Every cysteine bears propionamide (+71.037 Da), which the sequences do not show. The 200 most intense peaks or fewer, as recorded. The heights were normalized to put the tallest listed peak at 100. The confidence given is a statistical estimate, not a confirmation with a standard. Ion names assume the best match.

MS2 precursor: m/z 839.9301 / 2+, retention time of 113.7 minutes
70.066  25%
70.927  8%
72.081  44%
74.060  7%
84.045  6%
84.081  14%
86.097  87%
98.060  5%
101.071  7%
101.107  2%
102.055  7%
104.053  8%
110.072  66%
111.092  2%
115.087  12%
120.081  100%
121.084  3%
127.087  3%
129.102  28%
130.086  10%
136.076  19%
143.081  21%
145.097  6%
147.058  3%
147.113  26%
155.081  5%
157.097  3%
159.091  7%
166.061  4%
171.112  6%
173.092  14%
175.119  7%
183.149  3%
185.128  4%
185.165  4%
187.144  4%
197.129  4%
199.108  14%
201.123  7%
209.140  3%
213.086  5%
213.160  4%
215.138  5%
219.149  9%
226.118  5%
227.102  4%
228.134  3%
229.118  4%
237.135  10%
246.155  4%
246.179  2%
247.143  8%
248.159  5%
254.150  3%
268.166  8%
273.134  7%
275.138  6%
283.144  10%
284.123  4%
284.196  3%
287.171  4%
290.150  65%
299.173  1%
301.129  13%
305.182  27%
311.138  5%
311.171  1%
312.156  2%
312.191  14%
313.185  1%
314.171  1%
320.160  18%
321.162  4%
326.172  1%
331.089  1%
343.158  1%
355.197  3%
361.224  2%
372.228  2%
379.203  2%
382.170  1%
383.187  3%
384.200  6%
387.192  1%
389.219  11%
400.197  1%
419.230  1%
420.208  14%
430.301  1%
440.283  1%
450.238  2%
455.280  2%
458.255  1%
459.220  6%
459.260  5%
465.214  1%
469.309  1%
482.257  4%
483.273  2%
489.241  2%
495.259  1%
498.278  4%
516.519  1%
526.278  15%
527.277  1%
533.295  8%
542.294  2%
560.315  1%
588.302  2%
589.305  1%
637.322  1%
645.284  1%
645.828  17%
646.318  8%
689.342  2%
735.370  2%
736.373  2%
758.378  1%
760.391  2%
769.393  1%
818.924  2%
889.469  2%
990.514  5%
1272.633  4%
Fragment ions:
- y1, 147.113
- y2, 248.159
- y3, 305.182
- y4, 420.208
- y5, 533.295
- y8, 889.469
- y9, 990.514
- y11^2+, 645.828
- b1, 143.081
- b2, 290.150
- b3, 389.219
- b4, 526.278
- b5, 689.342
- y1-H2O, 129.102
- y1-NH3, 130.086
- y3-H2O, 287.171
- y11-H2O, 1272.633
- y11-NH3^2+, 637.322
- y13-NH3^2+, 760.391
- a1, 115.087
- a3, 361.224
- a4, 498.278
- internal LD-CO, 201.123
- internal VH-CO, 209.140
- internal FV-CO, 219.149
- internal LD, 229.118
- internal VH, 237.135
- internal FV, 247.143
- internal HY-CO, 273.134
- internal HY, 301.129
- internal FVH, 384.200
- internal VHY, 400.197
- imm(V), 72.081
- imm(T), 74.060
- imm(K-NH3), 84.081
- imm(L/I), 86.097
- imm(K), 101.107
- imm(H), 110.072
- imm(F), 120.081
- imm(Y), 136.076
- imm(W), 159.091
- imm(F) isotope, 121.084
- b4 isotope, 527.277
Top candidate: (carb)-VFVHYTGWLLDGTK (90%)
PTMs: carbamylation on the N-terminus; Chemical formula: C80H115N19O21; Calculated mass: 1677.8515 Da; Intensity explained: 67%; Bond coverage: 11 of 13; Protein match: Peptidyl-prolyl cis-trans isomerase FKBP4 (FKBP4, Q02790); Observed mass: 1677.846 Da; Order not fixed by the main ion series: G7-L9

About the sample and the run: Sample: Homo sapiens. Experimental condition: strain: SH-SY5Y; material: cell lysate tryptic digest (pooled, untreated cells); treatment: none (unconverted control digest); dose: none. For digestion, trypsin was used. The experiment used Q Exactive as its mass spectrometer.